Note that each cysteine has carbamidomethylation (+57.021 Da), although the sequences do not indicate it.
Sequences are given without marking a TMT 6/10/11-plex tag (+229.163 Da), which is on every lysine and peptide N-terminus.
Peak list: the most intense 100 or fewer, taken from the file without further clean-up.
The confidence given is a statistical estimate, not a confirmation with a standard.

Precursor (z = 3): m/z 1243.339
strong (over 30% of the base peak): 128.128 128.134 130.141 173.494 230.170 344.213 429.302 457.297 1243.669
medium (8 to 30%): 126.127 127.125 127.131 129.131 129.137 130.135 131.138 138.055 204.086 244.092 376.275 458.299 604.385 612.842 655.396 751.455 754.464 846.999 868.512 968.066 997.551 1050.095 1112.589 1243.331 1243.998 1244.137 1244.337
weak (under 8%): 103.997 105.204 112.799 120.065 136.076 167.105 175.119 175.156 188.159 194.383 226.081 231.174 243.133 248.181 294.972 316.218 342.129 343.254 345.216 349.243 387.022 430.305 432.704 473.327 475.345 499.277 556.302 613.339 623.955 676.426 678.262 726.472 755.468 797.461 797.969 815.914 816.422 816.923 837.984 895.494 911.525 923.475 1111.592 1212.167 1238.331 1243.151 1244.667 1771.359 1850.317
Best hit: NIPTVNENLENYYLEVNELEKFEVK
P(correct): 99%
PTMs: only the fixed ones | Explained intensity: 71% | Cleavages seen: 15 of 24 | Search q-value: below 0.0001 | Neutral mass: 3726.995 Da
Peak labels: 376.275 -> y1 | 475.345 -> y2 | 604.385 -> y3 | 751.455 -> y4 | 797.461 -> y9++ | 846.999 -> y10++ | 911.525 -> y11++ | 968.066 -> y12++ | 344.213 -> b1 | 457.297 -> b2 | 655.396 -> b4 | 754.464 -> b5 | 868.512 -> b6 | 997.551 -> b7 | 1111.592 -> b8 | 316.218 -> a1 | 429.302 -> a2 | 726.472 -> a5 | 1243.331 -> precursor+++ | 226.081 -> NE-H2O internal | 243.133 -> LE internal | 244.092 -> NE internal | 136.076 -> Y immonium | 230.170 -> intact tag | 126.127 -> reporter ion | 127.125 -> reporter ion | 127.131 -> reporter ion | 128.128 -> reporter ion | 128.134 -> reporter ion | 129.131 -> reporter ion | 129.137 -> reporter ion | 130.135 -> reporter ion | 130.141 -> reporter ion | 131.138 -> reporter ion | 231.174 -> intact tag isotope | 345.216 -> b1 isotope | 430.305 -> a2 isotope | 458.299 -> b2 isotope | 755.468 -> b5 isotope | 797.969 -> y9++ isotope | 1112.589 -> b8 isotope | 1243.669 -> precursor+++ isotope | 1243.998 -> precursor+++ 2nd isotope | 1244.337 -> precursor+++ 3rd isotope

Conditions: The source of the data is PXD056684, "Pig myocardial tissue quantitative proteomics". Species sampled: Sus scrofa domesticus. The study asks how low cumulative doses of doxorubicin affect the myocardium of pigs with pre-existing left ventricular pressure overload from aortic banding. Sixteen pigs were split into control, doxorubicin, banding and banding plus doxorubicin groups, and the heart tissue was analysed by TMT10plex quantitative proteomics, with groups mixed within each multiplex run. Conditions of this sample: strain: Large White; material: myocardial tissue. Proteolysis: trypsin. Instrument used: Orbitrap Fusion. Fragmentation used: HCD.